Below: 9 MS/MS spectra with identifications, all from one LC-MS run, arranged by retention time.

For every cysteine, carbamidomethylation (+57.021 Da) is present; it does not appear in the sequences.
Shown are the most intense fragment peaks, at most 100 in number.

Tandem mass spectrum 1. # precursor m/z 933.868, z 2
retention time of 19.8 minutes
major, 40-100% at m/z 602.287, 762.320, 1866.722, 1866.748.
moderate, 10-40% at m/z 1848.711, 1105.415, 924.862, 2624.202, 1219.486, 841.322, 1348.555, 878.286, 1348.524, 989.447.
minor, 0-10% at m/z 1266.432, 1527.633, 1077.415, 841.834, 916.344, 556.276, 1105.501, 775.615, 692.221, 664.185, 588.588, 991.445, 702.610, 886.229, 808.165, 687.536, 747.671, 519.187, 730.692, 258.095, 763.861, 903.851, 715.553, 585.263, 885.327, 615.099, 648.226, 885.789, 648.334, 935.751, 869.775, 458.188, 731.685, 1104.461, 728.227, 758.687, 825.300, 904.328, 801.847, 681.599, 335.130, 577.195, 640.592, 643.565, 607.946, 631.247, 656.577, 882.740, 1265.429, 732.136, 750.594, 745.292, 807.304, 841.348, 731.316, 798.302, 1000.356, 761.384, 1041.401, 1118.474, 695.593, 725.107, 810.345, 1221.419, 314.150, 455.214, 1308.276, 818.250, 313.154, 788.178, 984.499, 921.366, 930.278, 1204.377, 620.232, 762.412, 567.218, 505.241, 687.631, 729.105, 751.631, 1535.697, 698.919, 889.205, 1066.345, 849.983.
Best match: ANM[+15.9949]GEEDDNICPDQSR 0.99
Theoretical neutral mass: 1865.7156 Da | Bonds covered: 8 of 15
Annotated peaks:
ion	m/z
int(DDNI)	458.188
y4	505.241
b5	519.187
y5-NH3	585.263
y5	602.287
a6	620.232
b6	648.226
y6-NH3	745.292
y6	762.320
y14++	841.322
b8	878.286
parent-H2O++	924.862
y8	989.447
a10	1077.415
y9	1104.461
b10	1105.415
y10	1219.486
b11	1265.429
y11	1348.555
parent	1866.722

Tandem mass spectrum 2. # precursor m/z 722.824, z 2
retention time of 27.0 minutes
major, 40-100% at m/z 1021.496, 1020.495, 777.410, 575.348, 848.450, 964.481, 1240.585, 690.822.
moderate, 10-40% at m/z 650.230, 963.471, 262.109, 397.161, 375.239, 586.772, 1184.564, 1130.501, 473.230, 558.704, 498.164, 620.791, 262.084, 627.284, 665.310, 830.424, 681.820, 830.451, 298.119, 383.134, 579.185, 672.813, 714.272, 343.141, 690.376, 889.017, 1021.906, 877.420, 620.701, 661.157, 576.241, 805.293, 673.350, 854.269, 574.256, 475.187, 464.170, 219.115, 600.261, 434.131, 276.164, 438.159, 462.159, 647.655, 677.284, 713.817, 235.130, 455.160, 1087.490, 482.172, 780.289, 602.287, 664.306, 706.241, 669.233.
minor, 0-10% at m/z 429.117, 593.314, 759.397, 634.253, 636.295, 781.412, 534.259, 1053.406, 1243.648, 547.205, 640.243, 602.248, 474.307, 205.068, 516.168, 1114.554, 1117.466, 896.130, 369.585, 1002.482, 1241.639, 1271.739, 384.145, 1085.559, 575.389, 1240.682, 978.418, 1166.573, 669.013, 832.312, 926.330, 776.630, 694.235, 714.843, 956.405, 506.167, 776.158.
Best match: GM[+15.9949]GYGDASDTVVTR 0.99
Theoretical neutral mass: 1443.6300 Da | Bonds covered: 11 of 13
Annotated peaks:
ion	m/z
b2	205.068
b3	262.084
y2	276.164
y3	375.239
y9-H2O++	473.230
y4	474.307
b5	482.172
y5	575.348
b6-H2O	579.185
y12++	620.791
b7-H2O	650.230
y6-NH3	673.350
y6	690.376
parent-CH4SO++	690.822
parent-H2O++	713.817
y7-H2O	759.397
y7	777.410
y8-H2O	830.424
y8	848.450
y9	963.471
y10-H2O	1002.482
y10	1020.495
y10 M+1	1021.496
y12	1240.585

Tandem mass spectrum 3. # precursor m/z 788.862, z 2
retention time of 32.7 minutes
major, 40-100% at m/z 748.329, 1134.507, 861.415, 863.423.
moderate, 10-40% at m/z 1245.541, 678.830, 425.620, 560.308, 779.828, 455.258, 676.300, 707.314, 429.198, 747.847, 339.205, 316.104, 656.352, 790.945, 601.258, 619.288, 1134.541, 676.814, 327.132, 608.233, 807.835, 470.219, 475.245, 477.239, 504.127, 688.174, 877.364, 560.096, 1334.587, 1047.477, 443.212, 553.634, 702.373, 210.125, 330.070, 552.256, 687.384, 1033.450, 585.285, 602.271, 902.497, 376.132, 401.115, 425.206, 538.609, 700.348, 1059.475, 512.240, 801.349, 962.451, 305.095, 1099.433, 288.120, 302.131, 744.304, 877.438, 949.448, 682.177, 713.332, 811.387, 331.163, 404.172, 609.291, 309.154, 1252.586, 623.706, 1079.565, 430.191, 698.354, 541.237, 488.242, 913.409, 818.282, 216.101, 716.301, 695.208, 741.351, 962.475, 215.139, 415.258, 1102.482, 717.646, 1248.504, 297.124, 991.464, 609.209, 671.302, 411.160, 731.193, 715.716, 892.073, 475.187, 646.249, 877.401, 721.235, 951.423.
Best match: ELAESGELENTCPK 0.90
Theoretical neutral mass: 1575.7087 Da | Bonds covered: 6 of 13
Annotated peaks:
ion	m/z
a2	215.139
int(AES)	288.120
b4-H2O	425.206
int(GELE)	429.198
b4	443.212
b5-H2O	512.240
y5	619.288
y6	748.329
b8-H2O	811.387
y7	861.415
y9	1047.477
y10	1134.507
y11-H2O	1245.541
y12	1334.587

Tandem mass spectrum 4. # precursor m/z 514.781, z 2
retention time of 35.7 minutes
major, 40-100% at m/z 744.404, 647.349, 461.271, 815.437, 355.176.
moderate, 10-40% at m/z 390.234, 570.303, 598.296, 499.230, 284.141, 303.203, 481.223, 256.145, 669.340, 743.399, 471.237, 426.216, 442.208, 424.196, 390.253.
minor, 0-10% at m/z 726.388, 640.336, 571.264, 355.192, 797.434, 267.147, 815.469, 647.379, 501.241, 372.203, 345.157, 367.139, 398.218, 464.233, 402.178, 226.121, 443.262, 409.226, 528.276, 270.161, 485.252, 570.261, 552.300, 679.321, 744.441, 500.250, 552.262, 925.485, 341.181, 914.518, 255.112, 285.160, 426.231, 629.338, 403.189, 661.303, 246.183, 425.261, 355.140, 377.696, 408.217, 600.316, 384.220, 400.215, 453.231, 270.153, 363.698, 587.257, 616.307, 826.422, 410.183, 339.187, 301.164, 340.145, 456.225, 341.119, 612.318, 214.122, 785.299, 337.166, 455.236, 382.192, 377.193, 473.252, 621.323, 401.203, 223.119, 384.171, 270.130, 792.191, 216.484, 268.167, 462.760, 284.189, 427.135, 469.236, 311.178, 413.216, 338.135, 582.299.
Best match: NVAPWASGVK 0.99
Theoretical neutral mass: 1027.5451 Da | Bonds covered: 8 of 9
Annotated peaks:
ion	m/z
b2	214.122
y2	246.183
int(PW-CO)	256.145
b3-H2O	267.147
int(VAP)	268.167
int(PW)	284.141
b3	285.160
y3	303.203
int(WAS)	345.157
int(APW)	355.176
y7-H2O++	363.698
y4	390.234
int(WASG)	402.178
y8++	408.217
int(APWA)	426.216
int(PWAS)	442.208
y5-H2O	443.262
y5	461.271
int(PWASG)	499.230
int(PWASGV)	598.296
b6-H2O	621.323
y6-H2O	629.338
y6	647.349
y7-H2O	726.388
y7	744.404
y8-H2O	797.434
y8	815.437
y9	914.518

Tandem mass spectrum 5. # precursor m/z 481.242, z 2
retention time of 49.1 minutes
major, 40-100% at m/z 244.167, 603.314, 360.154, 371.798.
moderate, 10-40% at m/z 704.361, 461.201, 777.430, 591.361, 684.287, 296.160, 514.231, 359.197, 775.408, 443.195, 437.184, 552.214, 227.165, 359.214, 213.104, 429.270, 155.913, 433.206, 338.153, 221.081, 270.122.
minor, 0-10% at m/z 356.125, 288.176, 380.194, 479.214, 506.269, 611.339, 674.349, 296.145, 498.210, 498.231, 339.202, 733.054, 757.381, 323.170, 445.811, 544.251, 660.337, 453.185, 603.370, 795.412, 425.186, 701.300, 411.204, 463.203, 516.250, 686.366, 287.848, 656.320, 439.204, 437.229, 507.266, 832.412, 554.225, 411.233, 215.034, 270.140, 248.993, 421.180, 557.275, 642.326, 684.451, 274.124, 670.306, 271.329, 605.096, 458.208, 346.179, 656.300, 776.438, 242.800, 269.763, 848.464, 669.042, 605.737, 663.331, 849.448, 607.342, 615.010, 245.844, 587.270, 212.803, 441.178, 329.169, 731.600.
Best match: WATPFDPK 0.99
Theoretical neutral mass: 960.4705 Da | Bonds covered: 6 of 7
Annotated peaks:
ion	m/z
y2	244.167
int(TPF)	346.179
y3	359.197
y4	506.269
y5	603.314
y6-H2O	686.366
y6	704.361
y7-H2O	757.381
y7	775.408

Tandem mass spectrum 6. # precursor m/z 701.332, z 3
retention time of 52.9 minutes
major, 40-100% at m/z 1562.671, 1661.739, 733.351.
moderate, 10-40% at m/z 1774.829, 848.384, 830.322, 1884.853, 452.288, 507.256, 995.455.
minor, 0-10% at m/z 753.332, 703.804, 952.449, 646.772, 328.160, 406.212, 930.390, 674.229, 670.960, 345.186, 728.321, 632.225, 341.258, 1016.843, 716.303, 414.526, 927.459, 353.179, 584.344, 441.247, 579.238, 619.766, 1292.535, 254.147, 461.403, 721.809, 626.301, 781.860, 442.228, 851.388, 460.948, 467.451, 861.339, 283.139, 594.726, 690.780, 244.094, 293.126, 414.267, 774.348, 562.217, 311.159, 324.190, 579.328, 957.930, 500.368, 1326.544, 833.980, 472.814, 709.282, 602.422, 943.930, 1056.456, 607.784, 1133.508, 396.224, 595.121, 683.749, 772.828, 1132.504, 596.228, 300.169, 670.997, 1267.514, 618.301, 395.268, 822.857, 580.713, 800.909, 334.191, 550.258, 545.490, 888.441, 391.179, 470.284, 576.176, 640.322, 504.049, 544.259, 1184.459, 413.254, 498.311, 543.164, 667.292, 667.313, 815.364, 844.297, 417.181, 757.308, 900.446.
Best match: AGAQIVGVNCHFDPETCVK 0.99
Theoretical neutral mass: 2100.9721 Da | Bonds covered: 12 of 18
Annotated peaks:
ion	m/z
b4	328.160
y3	406.212
b5	441.247
y4	507.256
b7-H2O	579.328
y5-H2O	618.301
y10++	646.772
y11++	703.804
y6	733.351
y12++	753.332
y13-H2O++	772.828
y14-NH3++	822.857
y7	848.384
b10-H2O	952.449
y8	995.455
y9	1132.504
y9 M+1	1133.508
y10	1292.535
y13	1562.671
y14	1661.739
y15	1774.829
y16-H2O	1884.853

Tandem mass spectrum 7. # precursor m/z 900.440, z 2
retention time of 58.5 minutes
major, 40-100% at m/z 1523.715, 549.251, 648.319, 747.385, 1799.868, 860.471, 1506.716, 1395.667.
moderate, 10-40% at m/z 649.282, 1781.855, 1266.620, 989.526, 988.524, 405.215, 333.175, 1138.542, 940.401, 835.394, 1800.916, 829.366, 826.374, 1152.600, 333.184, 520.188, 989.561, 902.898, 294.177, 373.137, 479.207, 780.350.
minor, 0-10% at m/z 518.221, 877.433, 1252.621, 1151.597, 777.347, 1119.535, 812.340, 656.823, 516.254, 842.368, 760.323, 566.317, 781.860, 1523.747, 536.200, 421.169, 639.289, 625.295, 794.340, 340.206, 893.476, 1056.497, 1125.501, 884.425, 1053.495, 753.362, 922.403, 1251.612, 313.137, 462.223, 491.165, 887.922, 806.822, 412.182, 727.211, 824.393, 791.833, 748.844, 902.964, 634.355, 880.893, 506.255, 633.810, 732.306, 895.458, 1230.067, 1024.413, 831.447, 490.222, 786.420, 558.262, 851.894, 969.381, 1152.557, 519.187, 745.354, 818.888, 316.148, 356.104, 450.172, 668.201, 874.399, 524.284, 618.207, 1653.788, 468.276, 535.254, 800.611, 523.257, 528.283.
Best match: LYQEDYQLVVSEGEK 0.99
Theoretical neutral mass: 1798.8625 Da | Bonds covered: 12 of 14
Annotated peaks:
ion	m/z
y3-NH3	316.148
y3	333.175
int(QED)	373.137
b3	405.215
int(YQE)	421.169
y4	462.223
b4-H2O	516.254
int(YQED)	536.200
y5	549.251
y11-NH3++	625.295
y11++	633.810
y6	648.319
b5	649.282
y7	747.385
y13-H2O++	753.362
b6-H2O	794.340
b6	812.340
y14-NH3++	835.394
y8	860.471
b7-H2O	922.403
b7	940.401
y9	988.524
y9 M+1	989.526
b8	1053.495
y10	1151.597
b9	1152.557
b10	1251.612
b10 M+1	1252.621
y11	1266.620
y12	1395.667
b13-H2O	1506.716
y13	1523.715
b14	1653.788
parent	1799.868

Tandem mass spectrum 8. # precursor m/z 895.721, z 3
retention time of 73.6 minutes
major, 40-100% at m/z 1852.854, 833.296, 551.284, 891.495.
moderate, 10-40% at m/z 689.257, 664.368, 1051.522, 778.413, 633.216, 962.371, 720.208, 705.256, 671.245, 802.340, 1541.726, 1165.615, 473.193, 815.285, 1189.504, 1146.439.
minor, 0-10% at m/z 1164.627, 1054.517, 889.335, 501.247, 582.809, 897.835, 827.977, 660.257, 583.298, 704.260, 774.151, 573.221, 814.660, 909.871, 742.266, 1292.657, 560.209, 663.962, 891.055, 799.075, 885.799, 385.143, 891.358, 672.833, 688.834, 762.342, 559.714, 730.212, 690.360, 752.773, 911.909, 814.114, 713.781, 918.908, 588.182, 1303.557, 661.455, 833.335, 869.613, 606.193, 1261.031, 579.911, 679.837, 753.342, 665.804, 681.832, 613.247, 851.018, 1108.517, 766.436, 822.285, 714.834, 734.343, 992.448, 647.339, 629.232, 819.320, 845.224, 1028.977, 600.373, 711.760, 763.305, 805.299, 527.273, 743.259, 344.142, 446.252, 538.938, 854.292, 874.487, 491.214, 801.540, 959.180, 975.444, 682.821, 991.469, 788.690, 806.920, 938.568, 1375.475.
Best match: DIDECAEPDTCSQICINLPGSYK 0.99
Theoretical neutral mass: 2684.1404 Da | Bonds covered: 14 of 22
Annotated peaks:
ion	m/z
b3	344.142
y8++	446.252
b4	473.193
int(ICIN)	501.247
y5	551.284
y10++	582.809
b5	633.216
y6-NH3	647.339
y6	664.368
y12-NH3++	681.832
int(PDTCSQ)	689.257
y12++	690.360
b6	704.260
y7	778.413
b7-H2O	815.285
b7	833.296
y8	891.495
y17++	991.469
y9	1051.522
b10	1146.439
y10	1164.627
y11	1292.657
b12-H2O	1375.475
y16	1852.854

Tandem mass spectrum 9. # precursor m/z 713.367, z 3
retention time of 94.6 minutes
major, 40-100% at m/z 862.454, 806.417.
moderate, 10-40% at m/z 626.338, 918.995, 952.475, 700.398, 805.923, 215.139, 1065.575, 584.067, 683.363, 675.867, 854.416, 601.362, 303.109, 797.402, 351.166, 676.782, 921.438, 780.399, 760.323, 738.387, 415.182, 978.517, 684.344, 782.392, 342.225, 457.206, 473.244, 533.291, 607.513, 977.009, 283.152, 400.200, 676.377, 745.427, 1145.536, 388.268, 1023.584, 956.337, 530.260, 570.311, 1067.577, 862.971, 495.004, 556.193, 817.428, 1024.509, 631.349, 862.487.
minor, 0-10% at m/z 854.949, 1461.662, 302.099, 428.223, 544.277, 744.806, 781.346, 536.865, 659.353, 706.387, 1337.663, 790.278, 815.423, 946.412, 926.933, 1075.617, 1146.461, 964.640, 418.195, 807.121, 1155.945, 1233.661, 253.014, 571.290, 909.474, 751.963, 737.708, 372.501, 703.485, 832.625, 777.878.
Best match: DADILEMVSVLHDPDTVLR 0.99
Theoretical neutral mass: 2137.0725 Da | Bonds covered: 9 of 18
Annotated peaks:
ion	m/z
b3	302.099
b4	415.182
int(LEMV)	473.244
y9++	533.291
y11++	626.338
y12++	675.867
y6-NH3	683.363
y6	700.398
y7-H2O	797.402
y14++	805.923
y14++ M+1	806.417
y7	815.423
y15++	862.454
y16++	918.995
y8	952.475
y9	1065.575
y11-H2O	1233.661

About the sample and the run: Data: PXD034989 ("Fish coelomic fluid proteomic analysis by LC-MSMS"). Proteolysis: trypsin. Analysis was carried out on timsTOF Pro.